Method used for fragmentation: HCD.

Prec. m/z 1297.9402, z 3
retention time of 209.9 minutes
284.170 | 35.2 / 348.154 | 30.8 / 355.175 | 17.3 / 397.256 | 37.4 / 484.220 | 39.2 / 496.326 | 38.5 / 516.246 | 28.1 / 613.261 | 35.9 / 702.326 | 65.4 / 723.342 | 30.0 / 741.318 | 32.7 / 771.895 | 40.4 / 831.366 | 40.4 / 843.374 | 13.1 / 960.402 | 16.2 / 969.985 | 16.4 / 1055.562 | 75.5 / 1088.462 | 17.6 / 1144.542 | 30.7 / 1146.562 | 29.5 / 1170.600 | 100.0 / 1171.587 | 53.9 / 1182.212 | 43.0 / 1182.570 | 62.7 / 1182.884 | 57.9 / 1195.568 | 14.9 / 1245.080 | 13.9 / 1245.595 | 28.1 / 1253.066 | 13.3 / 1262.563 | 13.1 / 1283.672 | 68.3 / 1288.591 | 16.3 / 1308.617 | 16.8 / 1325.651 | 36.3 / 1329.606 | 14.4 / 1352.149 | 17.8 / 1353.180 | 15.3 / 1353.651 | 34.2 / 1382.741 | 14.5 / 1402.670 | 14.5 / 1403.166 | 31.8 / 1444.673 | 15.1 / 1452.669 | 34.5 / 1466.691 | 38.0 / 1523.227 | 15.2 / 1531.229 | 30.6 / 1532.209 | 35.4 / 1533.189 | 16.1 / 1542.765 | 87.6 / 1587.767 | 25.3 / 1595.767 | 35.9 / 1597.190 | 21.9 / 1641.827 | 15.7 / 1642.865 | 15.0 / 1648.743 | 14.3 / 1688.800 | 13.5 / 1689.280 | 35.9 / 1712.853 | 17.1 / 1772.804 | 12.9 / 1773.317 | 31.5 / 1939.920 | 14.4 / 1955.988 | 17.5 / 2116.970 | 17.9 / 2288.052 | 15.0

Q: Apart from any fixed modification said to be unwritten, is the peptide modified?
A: Yes, it has carbamidomethylation on C18, carbamidomethylation on C24 and carbamidomethylation on C28.

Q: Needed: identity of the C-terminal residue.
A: Residue: lysine (K).

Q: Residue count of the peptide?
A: Its length is 36 residues.

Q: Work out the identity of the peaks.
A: 284.170 y2 | 348.154 b3 | 355.175 internal PAW | 397.256 y3 | 484.220 internal EPAW | 496.326 y4 | 516.246 b5 | 613.261 internal PAWEE | 702.326 b6 | 771.895 y13^2+ | 831.366 b7 | 960.402 b8 | 969.985 y18-NH3^2+ | 1055.562 y9 | 1088.462 b10 | 1144.542 y21^2+ | 1170.600 y10 | 1182.212 y33^3+ | 1283.672 y11 | 1308.617 y24^2+ | 1352.149 y25^2+ | 1382.741 y12 | 1402.670 y26^2+ | 1403.166 y26^2+ 13C | 1466.691 y28^2+ | 1531.229 y29^2+ | 1542.765 y13 | 1595.767 y30^2+ | 1641.827 y14 | 1688.800 y31^2+ | 1712.853 y15 | 1772.804 y33^2+ | 1773.317 y33^2+ 13C | 1955.988 y18 | 2288.052 y21

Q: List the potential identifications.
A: AFEPAWEEGATSQTVATC(cam)GGEAVC(cam)VIDC(cam)QTGIVLHK
Confidence in the match: 0.99
Lower-ranked matches: nothing close